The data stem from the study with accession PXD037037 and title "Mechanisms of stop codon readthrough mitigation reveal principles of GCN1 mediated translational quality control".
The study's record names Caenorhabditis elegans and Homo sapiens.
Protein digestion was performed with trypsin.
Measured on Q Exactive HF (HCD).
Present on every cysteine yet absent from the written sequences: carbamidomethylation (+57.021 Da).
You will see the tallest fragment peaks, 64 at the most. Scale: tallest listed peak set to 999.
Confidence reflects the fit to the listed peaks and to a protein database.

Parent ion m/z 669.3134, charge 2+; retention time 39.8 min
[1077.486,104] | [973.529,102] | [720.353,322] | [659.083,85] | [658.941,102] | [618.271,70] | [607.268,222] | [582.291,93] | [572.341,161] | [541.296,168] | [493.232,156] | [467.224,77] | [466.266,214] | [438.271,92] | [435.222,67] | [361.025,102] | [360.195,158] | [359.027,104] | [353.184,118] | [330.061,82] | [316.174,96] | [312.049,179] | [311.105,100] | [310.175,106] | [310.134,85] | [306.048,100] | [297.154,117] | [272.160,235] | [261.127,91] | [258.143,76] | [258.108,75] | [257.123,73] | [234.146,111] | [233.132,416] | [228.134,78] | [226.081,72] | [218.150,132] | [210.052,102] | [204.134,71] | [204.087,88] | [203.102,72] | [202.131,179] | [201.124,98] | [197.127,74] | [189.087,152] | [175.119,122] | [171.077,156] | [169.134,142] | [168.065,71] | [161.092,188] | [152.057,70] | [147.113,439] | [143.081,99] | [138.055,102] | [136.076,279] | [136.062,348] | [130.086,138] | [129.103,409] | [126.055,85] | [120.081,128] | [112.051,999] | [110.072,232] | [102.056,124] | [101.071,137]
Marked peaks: 147.113: y1 +K; 234.146: y2 +S; 607.268: y6; 720.353: y7 +L; 189.087: b2 +TS; 618.271: b6; 129.103: y1-H2O; 130.086: y1-NH3; 171.077: b2-H2O; 258.108: b3-H2O; 161.092: a2
Proposed sequence: TSSDNILNSGDSK
Match probability: 99%
Not ruled out: -
Calculated mass: 1336.6107 Da
Error: +1.2 ppm
Explained intensity: 23%
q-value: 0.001
Observed mass: 1336.612 Da